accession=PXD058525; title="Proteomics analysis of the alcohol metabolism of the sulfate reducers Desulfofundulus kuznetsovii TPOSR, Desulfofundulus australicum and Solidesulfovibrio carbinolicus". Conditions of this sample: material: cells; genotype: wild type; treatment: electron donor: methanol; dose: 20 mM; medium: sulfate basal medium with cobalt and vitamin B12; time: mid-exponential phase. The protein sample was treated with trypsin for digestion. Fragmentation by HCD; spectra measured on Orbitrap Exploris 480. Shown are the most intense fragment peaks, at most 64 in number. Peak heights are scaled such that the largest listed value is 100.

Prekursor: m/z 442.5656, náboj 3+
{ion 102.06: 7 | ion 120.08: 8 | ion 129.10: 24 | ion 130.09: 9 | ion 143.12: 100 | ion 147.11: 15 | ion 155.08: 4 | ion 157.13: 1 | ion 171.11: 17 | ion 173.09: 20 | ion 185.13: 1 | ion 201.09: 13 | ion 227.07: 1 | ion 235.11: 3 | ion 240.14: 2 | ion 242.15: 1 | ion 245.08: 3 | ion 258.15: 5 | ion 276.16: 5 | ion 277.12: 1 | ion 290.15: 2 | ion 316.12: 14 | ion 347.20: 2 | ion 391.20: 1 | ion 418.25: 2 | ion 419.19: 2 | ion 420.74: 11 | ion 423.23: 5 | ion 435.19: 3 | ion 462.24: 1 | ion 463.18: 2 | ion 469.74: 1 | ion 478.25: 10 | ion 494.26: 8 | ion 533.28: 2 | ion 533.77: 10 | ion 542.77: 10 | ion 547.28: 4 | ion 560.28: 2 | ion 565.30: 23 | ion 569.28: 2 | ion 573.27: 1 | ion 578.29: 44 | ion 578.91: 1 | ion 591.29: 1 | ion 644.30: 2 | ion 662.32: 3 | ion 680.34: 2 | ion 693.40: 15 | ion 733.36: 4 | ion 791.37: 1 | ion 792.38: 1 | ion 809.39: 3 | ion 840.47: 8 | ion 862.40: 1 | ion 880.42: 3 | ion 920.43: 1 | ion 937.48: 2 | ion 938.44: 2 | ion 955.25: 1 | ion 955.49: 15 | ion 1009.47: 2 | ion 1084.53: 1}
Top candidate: GLAEDFKAAFEK
Chance of being right: 99%
PTMs: none
Formula: C61H92N14O19
Measured neutral mass: 1324.675 Da
Order not shown by the fragments: G1-L2
Labelled peaks: 102.06 -> immonium E | 120.08 -> immonium F | 129.10 -> y1-H2O | 130.09 -> y1-NH3 | 143.12 -> a2 | 147.11 -> y1 | 157.13 -> int. LA-CO | 171.11 -> b2 | 173.09 -> int. AE-CO | 185.13 -> int. LA | 201.09 -> int. AE | 227.07 -> int. ED-H2O | 242.15 -> b3 | 245.08 -> int. ED | 258.15 -> y2-H2O | 276.16 -> y2 | 277.12 -> int. FE | 290.15 -> int. AAF | 316.12 -> int. AED | 347.20 -> y6^2 | 391.20 -> int. DFK | 418.25 -> int. FKAA | 419.19 -> int. AAFE | 420.74 -> y7^2 | 423.23 -> y3 | 462.24 -> int. DFKA | 463.18 -> int. AEDF | 469.74 -> y8-NH3^2 | 478.25 -> y8^2 | 494.26 -> y4 | 533.77 -> y9-H2O^2 | 542.77 -> y9^2 | 547.28 -> y5-H2O | 565.30 -> y5 | 569.28 -> y10-H2O^2 | 578.29 -> y10^2 | 693.40 -> y6 | 840.47 -> y7 | 937.48 -> y8-H2O | 955.49 -> y8 | 1084.53 -> y9